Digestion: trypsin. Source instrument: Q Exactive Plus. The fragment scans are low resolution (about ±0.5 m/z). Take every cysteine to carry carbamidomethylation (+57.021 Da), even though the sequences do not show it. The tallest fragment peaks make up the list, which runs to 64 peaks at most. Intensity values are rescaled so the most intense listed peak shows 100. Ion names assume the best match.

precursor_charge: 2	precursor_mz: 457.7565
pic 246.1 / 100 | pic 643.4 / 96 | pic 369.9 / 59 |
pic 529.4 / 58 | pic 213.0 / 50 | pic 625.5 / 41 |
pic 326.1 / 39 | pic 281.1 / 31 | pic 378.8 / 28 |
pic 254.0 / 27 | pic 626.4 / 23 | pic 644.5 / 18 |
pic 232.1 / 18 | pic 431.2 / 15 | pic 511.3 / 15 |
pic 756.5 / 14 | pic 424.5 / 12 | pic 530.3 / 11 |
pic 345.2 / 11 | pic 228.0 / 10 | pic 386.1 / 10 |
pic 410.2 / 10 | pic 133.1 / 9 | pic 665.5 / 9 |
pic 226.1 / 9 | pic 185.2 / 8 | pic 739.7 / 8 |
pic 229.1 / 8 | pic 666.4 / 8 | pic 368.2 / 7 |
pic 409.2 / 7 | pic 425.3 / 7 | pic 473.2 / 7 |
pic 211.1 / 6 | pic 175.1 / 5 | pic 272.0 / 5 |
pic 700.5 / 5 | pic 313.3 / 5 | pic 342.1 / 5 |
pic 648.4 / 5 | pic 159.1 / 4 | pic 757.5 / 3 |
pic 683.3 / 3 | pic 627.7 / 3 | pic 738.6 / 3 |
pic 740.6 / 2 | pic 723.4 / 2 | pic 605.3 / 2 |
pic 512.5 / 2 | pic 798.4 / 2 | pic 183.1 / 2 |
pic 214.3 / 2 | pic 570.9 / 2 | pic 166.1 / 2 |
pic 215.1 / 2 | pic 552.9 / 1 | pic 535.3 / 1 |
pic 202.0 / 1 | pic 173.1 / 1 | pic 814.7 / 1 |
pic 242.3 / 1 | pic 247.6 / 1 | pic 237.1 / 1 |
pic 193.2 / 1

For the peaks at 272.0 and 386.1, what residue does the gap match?
They sit 114.1 apart, and that matches asparagine (N) (residue mass 114.0).

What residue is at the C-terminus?
Arginine, R.

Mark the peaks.
175.1 y1 +R, 232.1 y2 +G, 345.2 y3 +I, 529.4 y5 +SP, 643.4 y6 +N, 756.5 y7 +I, 378.8 y7(2+), 159.1 b2 +GT, 272.0 b3 +I, 386.1 b4 +N, 473.2 b5 +S, 683.3 b7 +PI, 511.3 y5-H2O, 738.6 y7-H2O, 369.9 y7-H2O(2+), 368.2 b4-H2O, 665.5 b7-H2O, 723.4 b8-NH3, 512.5 y5-H2O M+1, 530.3 y5 M+1, 644.5 y6 M+1, 757.5 y7 M+1

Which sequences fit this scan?
#1 GTINSPIGR [very strong, 99%]

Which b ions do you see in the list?
b2, b3, b4, b5 and b7.

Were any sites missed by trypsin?
None.